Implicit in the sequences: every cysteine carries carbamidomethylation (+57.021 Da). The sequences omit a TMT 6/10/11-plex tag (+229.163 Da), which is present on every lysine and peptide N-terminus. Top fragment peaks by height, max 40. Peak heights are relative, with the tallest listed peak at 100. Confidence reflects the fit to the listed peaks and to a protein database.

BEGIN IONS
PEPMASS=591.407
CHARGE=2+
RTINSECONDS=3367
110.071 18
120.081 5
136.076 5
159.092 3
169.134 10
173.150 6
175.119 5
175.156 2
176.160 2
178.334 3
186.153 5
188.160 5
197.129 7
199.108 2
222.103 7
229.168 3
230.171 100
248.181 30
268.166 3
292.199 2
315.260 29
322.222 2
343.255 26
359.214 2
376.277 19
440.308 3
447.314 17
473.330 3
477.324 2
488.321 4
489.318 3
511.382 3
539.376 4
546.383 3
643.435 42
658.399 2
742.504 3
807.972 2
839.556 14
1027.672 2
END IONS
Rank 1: IPVPVAK (confidence 0.99)
Mods: only the fixed ones; Monoisotopic mass: 1180.7949 Da; Explained intensity: 71%; Bonds covered: 6 of 6; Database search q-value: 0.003; Source protein: Titin (TTN, Q8WZ42); Taxon: Homo sapiens
What each peak is:
* 230.17 = intact tag
* 643.44 = y4
* 315.26 = a1
* 343.26 = b1
* 376.28 = y1
* 447.31 = y2
* 839.56 = y6
* 169.13 = int(PV-CO)
* 197.13 = int(PV)
* 539.38 = b3
* 546.38 = y3
* 440.31 = b2
* 268.17 = int(PVA)
* 742.50 = y5
* 511.38 = a3
* 322.22 = y4²⁺

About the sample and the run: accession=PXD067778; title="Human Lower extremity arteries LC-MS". Taxonomy: Homo sapiens. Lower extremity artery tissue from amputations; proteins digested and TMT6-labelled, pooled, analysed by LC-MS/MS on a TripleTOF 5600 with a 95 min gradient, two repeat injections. Conditions of this sample: material: lower extremity artery. Protease for the digest: trypsin. Setup: TripleTOF 5600, HCD.